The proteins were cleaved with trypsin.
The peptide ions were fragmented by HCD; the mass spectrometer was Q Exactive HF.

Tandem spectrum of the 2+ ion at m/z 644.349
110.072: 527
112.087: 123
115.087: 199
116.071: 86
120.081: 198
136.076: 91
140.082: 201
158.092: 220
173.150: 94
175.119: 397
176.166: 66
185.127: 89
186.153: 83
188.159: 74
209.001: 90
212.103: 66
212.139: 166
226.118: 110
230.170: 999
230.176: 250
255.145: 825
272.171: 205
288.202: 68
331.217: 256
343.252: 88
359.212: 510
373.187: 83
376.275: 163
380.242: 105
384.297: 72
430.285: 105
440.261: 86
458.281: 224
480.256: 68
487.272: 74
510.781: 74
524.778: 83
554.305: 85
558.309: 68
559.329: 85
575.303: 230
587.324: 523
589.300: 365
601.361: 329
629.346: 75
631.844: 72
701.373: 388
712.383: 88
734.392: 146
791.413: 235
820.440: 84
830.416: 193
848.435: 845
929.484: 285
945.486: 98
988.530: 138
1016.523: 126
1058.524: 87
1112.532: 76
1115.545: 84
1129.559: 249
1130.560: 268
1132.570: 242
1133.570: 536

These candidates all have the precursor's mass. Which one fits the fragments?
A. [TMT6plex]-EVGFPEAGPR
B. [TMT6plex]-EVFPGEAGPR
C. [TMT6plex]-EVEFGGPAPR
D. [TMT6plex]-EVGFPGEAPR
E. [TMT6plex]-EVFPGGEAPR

[TMT6plex]-EVEFGGPAPR (C). b and y ions matched to peaks: 7 for A, 7 for B, 15 for C, 8 for D and 8 for E.

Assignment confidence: 99%
Fragment ions: 175.119 is y(1) | 272.171 is y(2) | 440.261 is y(4) | 554.305 is y(6) | 701.373 is y(7) | 830.416 is y(8) | 929.484 is y(9) | 359.212 is b(1) | 458.281 is b(2) | 587.324 is b(3) | 734.392 is b(4) | 791.413 is b(5) | 848.435 is b(6) | 945.486 is b(7) | 1016.523 is b(8) | 158.092 is y(1)-17 | 255.145 is y(2)-17 | 480.256 is y(5)-17 | 331.217 is a(1) | 430.285 is a(2) | 559.329 is a(3) | 820.440 is a(6) | 988.530 is a(8) | 212.103 is int. GGP | 226.118 is int. GPA | 112.087 is Imm-R-17 | 120.081 is Imm-F | 230.170 is whole tag